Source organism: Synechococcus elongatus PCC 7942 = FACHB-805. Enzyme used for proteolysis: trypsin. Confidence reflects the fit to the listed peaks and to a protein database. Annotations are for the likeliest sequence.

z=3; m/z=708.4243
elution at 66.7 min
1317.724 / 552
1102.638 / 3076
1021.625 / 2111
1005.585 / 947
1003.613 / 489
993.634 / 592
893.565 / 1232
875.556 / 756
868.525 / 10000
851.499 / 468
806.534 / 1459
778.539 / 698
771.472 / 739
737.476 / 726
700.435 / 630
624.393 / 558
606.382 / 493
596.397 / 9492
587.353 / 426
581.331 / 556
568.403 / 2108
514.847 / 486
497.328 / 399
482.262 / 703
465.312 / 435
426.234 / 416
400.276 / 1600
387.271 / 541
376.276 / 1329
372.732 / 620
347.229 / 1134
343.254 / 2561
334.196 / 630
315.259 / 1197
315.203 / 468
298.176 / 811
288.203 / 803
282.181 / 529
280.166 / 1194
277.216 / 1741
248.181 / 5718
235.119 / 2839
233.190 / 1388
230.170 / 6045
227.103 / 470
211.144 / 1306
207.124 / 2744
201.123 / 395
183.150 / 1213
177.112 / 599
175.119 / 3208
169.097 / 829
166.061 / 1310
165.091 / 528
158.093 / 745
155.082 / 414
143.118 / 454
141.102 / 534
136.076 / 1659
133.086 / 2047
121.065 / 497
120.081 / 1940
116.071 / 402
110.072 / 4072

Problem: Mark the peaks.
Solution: H immonium = 110.072, PA-CO internal = 141.102, GP internal = 155.082, y1-NH3 = 158.093, PA internal = 169.097, y1 = 175.119, PL-CO internal = 183.150, LS internal = 201.123, PH-CO internal = 207.124, PL internal = 211.144, whole tag = 230.170, PH internal = 235.119, PLS-H2O internal = 280.166, PAL internal = 282.181, y2 = 288.203, PLS internal = 298.176, a1 = 315.259, b1 = 343.254, y3 = 387.271, b2 = 400.276, PLSQ internal = 426.234, PALAE internal = 482.262, b3 = 497.328, a4 = 568.403, PALAEV internal = 581.331, y5 = 587.353, b4 = 596.397, y6 = 700.435, y7 = 771.472, a6 = 778.539, b6 = 806.534, y8-NH3 = 851.499, y8 = 868.525, b7-H2O = 875.556, b7 = 893.565, a8 = 993.634, b8-H2O = 1003.613, y9 = 1005.585, b8 = 1021.625, y10 = 1102.638, y12 = 1317.724

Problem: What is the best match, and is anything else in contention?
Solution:
1. [TMT6plex]-LGPVPLSQPHPALAEVLR: 99%

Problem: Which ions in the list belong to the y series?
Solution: y1, y2, y3, y5, y6, y7, y8, y9, y10 and y12.

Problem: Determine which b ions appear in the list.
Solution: b1, b2, b3, b4, b6, b7 and b8.